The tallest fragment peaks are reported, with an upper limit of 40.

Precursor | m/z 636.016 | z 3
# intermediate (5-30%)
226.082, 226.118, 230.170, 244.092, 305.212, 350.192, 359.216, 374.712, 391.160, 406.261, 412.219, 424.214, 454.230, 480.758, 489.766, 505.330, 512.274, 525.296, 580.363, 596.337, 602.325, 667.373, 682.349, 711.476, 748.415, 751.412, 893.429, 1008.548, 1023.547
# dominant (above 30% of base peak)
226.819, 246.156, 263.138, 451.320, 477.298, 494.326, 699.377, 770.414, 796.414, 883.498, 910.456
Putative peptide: [+304.2071]-TAW[+3.9949]ENIIAPQLDAR (90%)
PTMs: a TMTpro tag on the N-terminus and oxidation to kynurenine on W3
Matched intensity: 59%
Cleavages seen: 10 of 13
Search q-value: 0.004
Measured neutral mass: 1905.026 Da
Order not shown by the fragments: Q10-D12, A13-R14
Matched peaks: 883.498 -> y8; 699.377 -> y6; 770.414 -> y7; 910.456 -> b5; 246.156 -> y2; 477.298 -> b2; 796.414 -> b4; 893.429 -> b5-NH3; 406.261 -> b1; 667.373 -> b3; 350.192 -> y6²⁺; 602.325 -> y5; 1023.547 -> b6; 226.118 -> internal PQ; 682.349 -> y6-NH3; 226.082 -> internal EN-H2O; 391.160 -> internal AW[+3.9949]E; 454.230 -> internal PQLD; 244.092 -> internal EN; 305.212 -> intact tag

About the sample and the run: Protease: trypsin. Instrument = Orbitrap Fusion Lumos.